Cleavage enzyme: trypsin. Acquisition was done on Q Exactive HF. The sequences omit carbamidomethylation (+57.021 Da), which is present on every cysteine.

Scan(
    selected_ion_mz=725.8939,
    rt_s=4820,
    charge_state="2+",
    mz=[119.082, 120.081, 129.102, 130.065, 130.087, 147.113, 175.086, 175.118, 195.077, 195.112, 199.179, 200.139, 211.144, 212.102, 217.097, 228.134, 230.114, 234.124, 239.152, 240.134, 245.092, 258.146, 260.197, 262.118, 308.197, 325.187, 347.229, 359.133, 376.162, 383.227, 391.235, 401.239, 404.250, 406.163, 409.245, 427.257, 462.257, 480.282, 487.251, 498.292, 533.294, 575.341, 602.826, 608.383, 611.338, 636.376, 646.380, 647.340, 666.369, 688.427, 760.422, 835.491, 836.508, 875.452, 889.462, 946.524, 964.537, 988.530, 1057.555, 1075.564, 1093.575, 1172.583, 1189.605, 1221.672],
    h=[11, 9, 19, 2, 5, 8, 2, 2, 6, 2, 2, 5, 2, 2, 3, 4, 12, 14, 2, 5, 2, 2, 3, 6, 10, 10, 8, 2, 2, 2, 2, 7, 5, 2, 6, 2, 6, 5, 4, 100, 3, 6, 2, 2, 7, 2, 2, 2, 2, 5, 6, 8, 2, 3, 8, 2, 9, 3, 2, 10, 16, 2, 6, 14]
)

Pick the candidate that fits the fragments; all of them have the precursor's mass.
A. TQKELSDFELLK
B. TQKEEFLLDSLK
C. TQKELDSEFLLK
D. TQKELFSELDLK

Answer B: TQKEEFLLDSLK. b and y ions matched to peaks: 8 for A, 13 for B, 8 for C and 8 for D.

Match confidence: 99%
Identified fragments: 129.102 [y1-H2O] | 1093.575 [y9] | 1221.672 [y10] | 230.114 [b2] | 1075.564 [y9-H2O] | 964.537 [y8] | 120.081 [immonium F] | 147.113 [y1] | 347.229 [y3] | 835.491 [y7] | 611.338 [y10(2+)] | 462.257 [y4] | 409.245 [y7-H2O(2+)] | 575.341 [y5] | 130.087 [y1-NH3] | 688.427 [y6] | 487.251 [b4] | 260.197 [y2] | 946.524 [y8-H2O] | 666.369 [y11-H2O(2+)] | 212.102 [b2-H2O] | 406.163 [EEF internal] | 602.826 [y10-NH3(2+)]